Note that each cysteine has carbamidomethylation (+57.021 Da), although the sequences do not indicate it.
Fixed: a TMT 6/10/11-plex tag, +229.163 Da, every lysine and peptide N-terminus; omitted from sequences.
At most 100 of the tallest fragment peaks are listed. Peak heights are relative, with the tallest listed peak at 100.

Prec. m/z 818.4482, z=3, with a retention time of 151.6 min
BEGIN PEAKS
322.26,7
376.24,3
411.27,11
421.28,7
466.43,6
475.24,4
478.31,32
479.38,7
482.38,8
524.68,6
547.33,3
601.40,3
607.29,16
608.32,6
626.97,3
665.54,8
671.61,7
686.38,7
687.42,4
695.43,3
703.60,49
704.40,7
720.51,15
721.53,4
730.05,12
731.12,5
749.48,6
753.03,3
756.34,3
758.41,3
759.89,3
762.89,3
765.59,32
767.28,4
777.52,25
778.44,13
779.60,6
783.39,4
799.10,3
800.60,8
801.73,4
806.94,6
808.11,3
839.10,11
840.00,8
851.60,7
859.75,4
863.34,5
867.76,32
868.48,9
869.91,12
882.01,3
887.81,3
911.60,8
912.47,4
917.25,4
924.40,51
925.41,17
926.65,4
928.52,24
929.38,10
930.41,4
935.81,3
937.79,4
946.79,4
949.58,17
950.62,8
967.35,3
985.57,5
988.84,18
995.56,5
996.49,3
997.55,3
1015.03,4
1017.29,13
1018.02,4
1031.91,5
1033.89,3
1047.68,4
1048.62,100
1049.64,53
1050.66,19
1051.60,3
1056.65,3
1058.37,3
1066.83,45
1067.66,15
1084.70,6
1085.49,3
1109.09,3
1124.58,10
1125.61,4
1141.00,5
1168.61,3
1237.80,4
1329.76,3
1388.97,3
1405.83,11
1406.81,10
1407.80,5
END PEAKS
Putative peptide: AVFSDSLVPALEAFGLEGVFR, high
Modified residues: only the fixed ones
Elemental formula: C112[13C]4H178N25[15N]O32
Theoretical neutral mass: 2452.3205 Da
Precursor error: +0.9 ppm
Explained intensity: 64%
Taxon: Homo sapiens
Stretches of unproven order: A1-F3, S4-D5, S6-L7, P9-A10, F20-R21
What each peak is: b8 (1048.62) | b8 iso1 (1049.64) | y8 or b16++ (924.40) | y13++ (703.60) | b19++ (1066.83) | y4 (478.31) | b13++ (765.59) | b15++ (867.76) | y7 (777.52) | b17++ (988.84) | b7 (949.58) | y5 (607.29) | y6 (720.51) | y7 iso1 (778.44) | b18++ (1017.29) | b12++ (730.05) | y13 (1405.83) | b14++ (839.10) | y13 iso1 (1406.81) | y10 (1124.58) | y15-H2O++ (800.60) | b7 iso1 (950.62) | y3 (421.28) | y2 (322.26) | y4 iso1 (479.38) | y5 iso1 (608.32) | b5 (749.48) | y9 (995.56) | y6 iso1 (721.53) | y10 iso1 (1125.61) | y11 (1237.80) | y9 iso1 (996.49) | b3 (547.33) | b11 (1329.76) | y14++ (753.03)

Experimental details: In terms of species, the sample is from Homo sapiens. Protease for the digest: trypsin. Tandem mass spectra were obtained on Orbitrap Fusion by means of CID fragmentation. Expect fragment mass errors of up to 0.5 m/z.